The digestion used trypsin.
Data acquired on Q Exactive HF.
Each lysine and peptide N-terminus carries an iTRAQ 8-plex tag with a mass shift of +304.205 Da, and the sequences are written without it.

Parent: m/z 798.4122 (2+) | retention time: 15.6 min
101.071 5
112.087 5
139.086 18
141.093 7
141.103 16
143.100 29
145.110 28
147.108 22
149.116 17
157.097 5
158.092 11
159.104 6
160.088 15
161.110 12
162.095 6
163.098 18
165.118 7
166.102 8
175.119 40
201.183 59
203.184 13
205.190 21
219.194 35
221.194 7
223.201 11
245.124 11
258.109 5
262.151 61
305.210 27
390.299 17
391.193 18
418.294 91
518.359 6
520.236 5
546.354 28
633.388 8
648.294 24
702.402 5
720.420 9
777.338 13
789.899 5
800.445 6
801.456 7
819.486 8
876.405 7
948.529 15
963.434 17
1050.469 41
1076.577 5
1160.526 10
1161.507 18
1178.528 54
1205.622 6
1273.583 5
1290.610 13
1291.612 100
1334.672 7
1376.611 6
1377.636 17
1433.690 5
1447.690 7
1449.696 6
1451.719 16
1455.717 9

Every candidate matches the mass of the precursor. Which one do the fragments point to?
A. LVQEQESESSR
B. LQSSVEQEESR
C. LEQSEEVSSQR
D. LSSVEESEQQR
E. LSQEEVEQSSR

LQSSVEQEESR, option B.

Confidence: confident
Matched peaks: 101.071: immonium Q | 112.087: immonium R-NH3 | 158.092: y1-NH3 | 175.119: y1 | 245.124: y2-NH3 | 258.109: internal EQ | 262.151: y2 | 305.210: tag ion | 390.299: a1 | 391.193: y3 | 418.294: b1 | 518.359: a2 | 520.236: y4 | 546.354: b2 | 633.388: b3 | 648.294: y5 | 702.402: b4-H2O | 720.420: b4 | 777.338: y6 | 789.899: prec-NH3++ | 819.486: b5 | 876.405: y7 | 948.529: b6 | 963.434: y8 | 1050.469: y9 | 1160.526: y10-H2O | 1161.507: y10-NH3 | 1178.528: y10 | 1205.622: b8 | 1334.672: b9